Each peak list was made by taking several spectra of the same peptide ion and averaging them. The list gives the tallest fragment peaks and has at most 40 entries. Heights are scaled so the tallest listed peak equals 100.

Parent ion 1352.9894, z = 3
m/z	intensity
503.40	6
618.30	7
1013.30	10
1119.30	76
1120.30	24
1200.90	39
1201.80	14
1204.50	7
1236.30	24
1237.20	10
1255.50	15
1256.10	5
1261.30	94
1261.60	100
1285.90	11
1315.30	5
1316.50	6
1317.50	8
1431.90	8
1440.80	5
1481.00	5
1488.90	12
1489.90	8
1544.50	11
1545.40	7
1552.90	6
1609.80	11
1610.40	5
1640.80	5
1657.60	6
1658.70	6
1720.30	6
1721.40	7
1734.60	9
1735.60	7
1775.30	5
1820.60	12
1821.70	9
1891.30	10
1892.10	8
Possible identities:
1) LYPSESYLQNYEVAYPDC(+57.02)SPIHLISEASLVDLNTR (prob. 0.90)
Modifications: carbamidomethylation on C18 | Molecular formula: C181H274N44O60S | Bond coverage: 15 of 34 | From protein: Mitochondrial amidoxime reducing component 2 (Mtarc2, O88994) | Protein's organism: Rattus norvegicus | Order not fixed by the main ion series: P3-E5, S6-L8, Y11-E12, P16-D17, C18-L23, S25-V30, L32-R35
Peak assignments:
503.40  y4
618.30  y5
1204.50  y11
1317.50  y12
1013.30  y18++
1119.30  y20++
1200.90  y21++
1236.30  y22++
1285.90  y23++
1431.90  y25++
1488.90  y26++
1552.90  y27++
1734.60  y30++
1261.30  y33+++
1315.30  y34+++
1657.60  b14
1820.60  b15
1720.30  b30++
1640.80  b14-NH3
1891.30  y33++ or b33++
1658.70  b14 isotope
1821.70  b15 isotope

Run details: Derived from Rattus norvegicus. The experiment used CID for fragmentation. Expect fragment mass errors of up to 0.5 m/z.